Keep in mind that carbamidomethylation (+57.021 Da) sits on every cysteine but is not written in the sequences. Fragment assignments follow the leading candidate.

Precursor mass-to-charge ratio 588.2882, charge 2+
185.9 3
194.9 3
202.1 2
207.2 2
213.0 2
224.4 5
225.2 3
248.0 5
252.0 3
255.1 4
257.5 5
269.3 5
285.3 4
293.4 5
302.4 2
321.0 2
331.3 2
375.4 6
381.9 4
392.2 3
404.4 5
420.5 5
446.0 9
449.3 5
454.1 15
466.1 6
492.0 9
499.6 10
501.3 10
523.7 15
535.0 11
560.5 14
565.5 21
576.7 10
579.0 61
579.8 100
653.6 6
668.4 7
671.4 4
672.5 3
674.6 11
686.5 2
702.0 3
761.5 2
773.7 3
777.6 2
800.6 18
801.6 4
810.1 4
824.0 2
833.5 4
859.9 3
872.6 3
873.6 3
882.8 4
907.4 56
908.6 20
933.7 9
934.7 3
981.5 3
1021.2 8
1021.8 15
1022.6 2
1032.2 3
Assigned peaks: 668.4 is y5 | 907.4 is y8 +PAA | 1021.8 is y9 +N | 269.3 is b2 +[Delta:H(2)C(2)]-KN | 671.4 is b6 | 800.6 is b7 +E | 653.6 is b6-H2O | 579.0 is prec-H2O 2+ | 801.6 is b7 iso1 | 908.6 is y8 iso1
Suggested sequence: [Delta:H(2)C(2)]-KNPAAYENDK [medium, 70%]

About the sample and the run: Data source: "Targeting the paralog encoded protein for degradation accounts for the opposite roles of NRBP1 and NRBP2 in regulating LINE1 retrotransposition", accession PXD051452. In terms of species, the sample is from Homo sapiens. The sample: strain: MCF-7; material: cells; extract: immunoprecipitate, in-gel trypsin digest. Protease used: trypsin. The fragment scans are low resolution (about ±0.5 m/z).